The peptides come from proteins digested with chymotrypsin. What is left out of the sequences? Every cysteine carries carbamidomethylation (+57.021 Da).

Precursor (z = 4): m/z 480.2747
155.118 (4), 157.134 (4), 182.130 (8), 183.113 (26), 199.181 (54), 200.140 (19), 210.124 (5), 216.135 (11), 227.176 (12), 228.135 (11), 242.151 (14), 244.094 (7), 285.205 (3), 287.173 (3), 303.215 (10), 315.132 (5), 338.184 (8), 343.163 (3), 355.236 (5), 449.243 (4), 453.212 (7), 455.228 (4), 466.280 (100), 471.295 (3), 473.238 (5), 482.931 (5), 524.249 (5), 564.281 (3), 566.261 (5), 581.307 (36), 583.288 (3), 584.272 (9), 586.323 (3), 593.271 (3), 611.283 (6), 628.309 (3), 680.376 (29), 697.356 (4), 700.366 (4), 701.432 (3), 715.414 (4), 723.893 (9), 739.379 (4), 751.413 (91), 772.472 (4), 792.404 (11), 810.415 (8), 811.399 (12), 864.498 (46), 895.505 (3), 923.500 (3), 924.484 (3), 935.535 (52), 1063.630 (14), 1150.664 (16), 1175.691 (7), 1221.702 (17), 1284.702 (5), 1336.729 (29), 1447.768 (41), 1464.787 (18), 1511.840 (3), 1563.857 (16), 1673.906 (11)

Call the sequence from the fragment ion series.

Precursor record: m/z 480.2747 | charge 4+ | neutral mass 1917.070 Da.

y ions: C-terminus first, starting mass water plus a proton (19.018):
y2 338.184: +319.166 = a gap that could be R + Y
y3 466.280: +128.096 = K
y4 581.307: +115.027 = D
y5 680.376: +99.069 = V
y6 751.413: +71.037 = A
y7 864.498: +113.085 = L/I
y8 935.535: +71.037 = A
y9 1063.630: +128.095 = K
y10 1150.664: +87.034 = S
y11 1221.702: +71.038 = A
y12 1336.729: +115.027 = D
y13 1464.787: +128.058 = Q
y14 1563.857: +99.070 = V
From the end of the y ladder to the whole peptide (MH+): 354.22 = a stretch of undetermined residues

b series, reading in from the N-terminus, initial value a proton (1.007):
b2 227.176: +226.169 = maybe L/I + L/I
b3 355.236: +128.060 = Q

Together the steps give [226.169]QVQDASKALAVDK[319.166], with each open stretch written as its mass. I and L are not distinguished.

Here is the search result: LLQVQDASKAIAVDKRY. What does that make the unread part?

LL weighs 226.168, for the gap of 226.169.
RY weighs 319.164, for the gap of 319.166.
Total: 1917.068 Da calculated, 1917.070 Da from the precursor.

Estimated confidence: 99%
Fragment assignments:
199.181 → a2
200.140 → internal-KA
216.135 → internal-SK
227.176 → b2
228.135 → internal-QV
242.151 → internal-LQ
244.094 → internal-QD
285.205 → internal-KR
287.173 → internal-ASK
315.132 → internal-QDA
338.184 → y2
343.163 → internal-VQD
355.236 → b3
466.280 → y3
564.281 → y4-NH3
581.307 → y4
680.376 → y5
723.893 → y13-H2O^2+
751.413 → y6
864.498 → y7
935.535 → y8
1063.630 → y9
1150.664 → y10
1221.702 → y11
1336.729 → y12
1447.768 → y13-NH3
1464.787 → y13
1563.857 → y14
1673.906 → y15-H2O